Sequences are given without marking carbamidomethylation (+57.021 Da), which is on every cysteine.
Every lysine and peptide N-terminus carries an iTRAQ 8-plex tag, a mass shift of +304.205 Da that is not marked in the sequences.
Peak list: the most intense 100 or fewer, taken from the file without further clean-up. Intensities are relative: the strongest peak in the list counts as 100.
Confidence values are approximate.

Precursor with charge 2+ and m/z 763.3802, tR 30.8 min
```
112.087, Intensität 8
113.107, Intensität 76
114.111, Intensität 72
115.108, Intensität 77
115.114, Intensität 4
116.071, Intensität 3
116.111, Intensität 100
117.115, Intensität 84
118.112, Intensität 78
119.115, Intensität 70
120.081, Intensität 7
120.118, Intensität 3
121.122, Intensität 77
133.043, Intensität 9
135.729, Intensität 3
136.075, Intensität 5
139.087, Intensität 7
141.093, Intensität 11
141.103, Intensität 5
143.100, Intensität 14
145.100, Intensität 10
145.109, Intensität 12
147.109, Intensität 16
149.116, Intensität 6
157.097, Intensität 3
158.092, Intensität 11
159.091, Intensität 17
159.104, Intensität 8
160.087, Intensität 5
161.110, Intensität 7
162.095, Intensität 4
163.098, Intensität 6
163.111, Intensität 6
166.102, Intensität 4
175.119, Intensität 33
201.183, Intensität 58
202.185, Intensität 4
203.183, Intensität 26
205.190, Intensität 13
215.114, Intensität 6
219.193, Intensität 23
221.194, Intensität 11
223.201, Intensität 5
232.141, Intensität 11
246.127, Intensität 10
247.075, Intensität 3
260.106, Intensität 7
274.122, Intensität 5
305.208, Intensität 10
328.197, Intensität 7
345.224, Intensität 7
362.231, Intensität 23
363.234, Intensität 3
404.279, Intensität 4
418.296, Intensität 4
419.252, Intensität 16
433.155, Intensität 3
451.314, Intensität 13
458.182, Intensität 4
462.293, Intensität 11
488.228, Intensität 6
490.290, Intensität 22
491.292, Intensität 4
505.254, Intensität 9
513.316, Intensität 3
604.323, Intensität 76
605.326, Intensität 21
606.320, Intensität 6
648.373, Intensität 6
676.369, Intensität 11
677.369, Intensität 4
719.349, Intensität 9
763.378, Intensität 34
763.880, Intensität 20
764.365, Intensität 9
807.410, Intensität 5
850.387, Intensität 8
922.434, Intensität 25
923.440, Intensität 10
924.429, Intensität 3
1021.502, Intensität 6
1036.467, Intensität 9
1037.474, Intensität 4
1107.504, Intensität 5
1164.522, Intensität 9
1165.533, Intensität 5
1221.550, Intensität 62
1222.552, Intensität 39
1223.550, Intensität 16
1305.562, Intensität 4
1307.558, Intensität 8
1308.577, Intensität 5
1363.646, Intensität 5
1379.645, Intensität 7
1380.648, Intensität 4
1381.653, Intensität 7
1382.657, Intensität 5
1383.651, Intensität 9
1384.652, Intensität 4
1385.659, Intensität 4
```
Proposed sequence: GGAWMDVCIGR
Est. probability: 99%
Other contenders: none in contention
Mods: only the fixed ones | Formula: C58[13C]7H104N19[15N]O18S2 | Mass error: -1.7 ppm | Matched intensity: 67% | Backbone bonds with an ion: 10 of 10 | Measured neutral mass: 1524.746 Da | Order taken from the database: none
Marked peaks: 175.119 = y1, 232.141 = y2, 345.224 = y3, 505.254 = y4, 604.323 = y5, 719.349 = y6, 850.387 = y7, 1036.467 = y8, 1107.504 = y9, 1164.522 = y10, 362.231 = b1, 419.252 = b2, 490.290 = b3, 676.369 = b4, 807.410 = b5, 922.434 = b6, 1021.502 = b7, 158.092 = y1-NH3, 215.114 = y2-NH3, 328.197 = y3-NH3, 488.228 = y4-NH3, 462.293 = a3, 648.373 = a4, 763.378 = precursor^2, 433.155 = WMD internal, 112.087 = Imm-R-NH3, 133.043 = Imm-C(cam), 159.091 = Imm-W, 113.107 = reporter ion, 114.111 = reporter ion, 115.108 = reporter ion, 115.114 = reporter ion, 116.111 = reporter ion, 117.115 = reporter ion, 118.112 = reporter ion, 119.115 = reporter ion, 120.118 = reporter ion, 121.122 = reporter ion, 363.234 = b1 iso1, 491.292 = b3 iso1, 605.326 = y5 iso1, 677.369 = b4 iso1, 763.880 = precursor^2 iso1, 923.440 = b6 iso1, 1037.474 = y8 iso1, 1165.533 = y10 iso1

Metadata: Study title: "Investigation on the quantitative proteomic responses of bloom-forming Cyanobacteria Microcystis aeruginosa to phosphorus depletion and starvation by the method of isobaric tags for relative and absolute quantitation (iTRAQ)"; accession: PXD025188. Biological source: Microcystis aeruginosa. Cells ground in liquid nitrogen, TCA/acetone precipitation, SDT lysis, FASP trypsin digestion, 8-plex iTRAQ labelling, pooled, SCX fractionation into 15 fractions, C18 nanoLC-MS/MS (60 min) on Q Exactive, positive mode, top-10 HCD. Proteins were subjected to digestion with trypsin. Run on Q Exactive HF, fragmented with HCD.